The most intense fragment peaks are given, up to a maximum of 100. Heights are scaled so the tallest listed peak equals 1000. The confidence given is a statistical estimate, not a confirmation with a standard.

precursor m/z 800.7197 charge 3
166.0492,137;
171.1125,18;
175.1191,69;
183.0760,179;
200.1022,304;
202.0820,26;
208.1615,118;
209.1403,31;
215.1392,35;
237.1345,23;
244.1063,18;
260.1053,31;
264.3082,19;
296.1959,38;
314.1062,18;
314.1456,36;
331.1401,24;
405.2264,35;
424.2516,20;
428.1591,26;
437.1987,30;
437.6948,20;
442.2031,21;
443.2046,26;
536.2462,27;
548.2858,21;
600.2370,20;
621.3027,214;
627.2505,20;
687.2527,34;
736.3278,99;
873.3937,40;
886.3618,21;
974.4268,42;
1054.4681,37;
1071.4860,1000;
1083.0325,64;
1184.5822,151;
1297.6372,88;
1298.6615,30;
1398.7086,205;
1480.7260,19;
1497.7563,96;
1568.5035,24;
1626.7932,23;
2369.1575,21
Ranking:
- AQWGSNMQVTLIPTHDSEVMR - 0.99
Molecular formula: C102H162N30O33S2
Calculated monoisotopic mass: 2399.1362 Da
Error: +0.4 ppm
Explained intensity: 79%
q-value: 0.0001
Source protein: Microtubule associated protein 1B (MAP1B, A0ABI7Y8G7)
Protein positions: 2413-2433
Order taken from the database: A1-Q2, W3-G4, S5-Q8, S17-E18, V19-M20
Peak identities: 1071.4860: y9 | 200.1022: b2 | 621.3027: y5 | 1398.7086: y12 | 183.0760: b2-17 | 1184.5822: y10 | 736.3278: y6 | 1497.7563: y13 | 1297.6372: y11 | 175.1191: y1 | 974.4268: y8 | 873.3937: y7 | 1054.4681: y9-17 | 405.2264: y3 | 215.1392: int(TL) | 260.1053: int(MQ) | 437.1987: y7^2+ | 536.2462: y9^2+ | 443.2046: b4 | 202.0820: int(SN) | 331.1401: int(WGS) | 886.3618: b8-17 | 627.2505: b6-17 | 1480.7260: y13-17 | 244.1063: int(WG)

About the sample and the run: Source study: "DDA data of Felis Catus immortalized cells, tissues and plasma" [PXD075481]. Taxonomy: Felis catus. The protease used was trypsin. Acquisition: HCD on Q Exactive HF.